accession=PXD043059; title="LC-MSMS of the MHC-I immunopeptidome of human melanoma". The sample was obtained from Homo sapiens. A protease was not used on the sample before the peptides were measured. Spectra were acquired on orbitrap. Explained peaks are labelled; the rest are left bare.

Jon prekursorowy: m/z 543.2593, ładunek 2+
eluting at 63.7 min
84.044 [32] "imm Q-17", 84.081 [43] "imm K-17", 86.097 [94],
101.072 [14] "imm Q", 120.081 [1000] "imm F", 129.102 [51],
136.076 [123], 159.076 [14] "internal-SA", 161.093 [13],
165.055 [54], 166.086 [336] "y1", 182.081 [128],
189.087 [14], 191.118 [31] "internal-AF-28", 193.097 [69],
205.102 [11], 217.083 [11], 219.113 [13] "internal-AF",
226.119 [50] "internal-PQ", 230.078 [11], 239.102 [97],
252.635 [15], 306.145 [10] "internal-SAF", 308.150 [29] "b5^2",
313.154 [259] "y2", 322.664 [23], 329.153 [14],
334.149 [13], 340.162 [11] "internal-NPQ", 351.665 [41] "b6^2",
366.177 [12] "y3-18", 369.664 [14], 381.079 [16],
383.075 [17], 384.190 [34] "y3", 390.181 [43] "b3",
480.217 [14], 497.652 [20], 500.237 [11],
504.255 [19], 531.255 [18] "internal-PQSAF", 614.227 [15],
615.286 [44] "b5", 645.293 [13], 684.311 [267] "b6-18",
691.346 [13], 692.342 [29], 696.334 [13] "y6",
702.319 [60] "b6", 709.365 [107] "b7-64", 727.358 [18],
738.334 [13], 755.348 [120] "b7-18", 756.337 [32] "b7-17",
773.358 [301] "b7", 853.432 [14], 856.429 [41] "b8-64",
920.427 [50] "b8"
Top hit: KM(+15.99)NPQSAFF (prob. 0.99)
Mods: oxidation on M2
Molecular formula: C49H72N12O14S
Calculated mass: 1084.5012 Da
Mass error: +2.7 ppm
Bonds covered: 5 of 8
Observed mass: 1084.504 Da
Stretches of unproven order: K1-N3, P4-Q5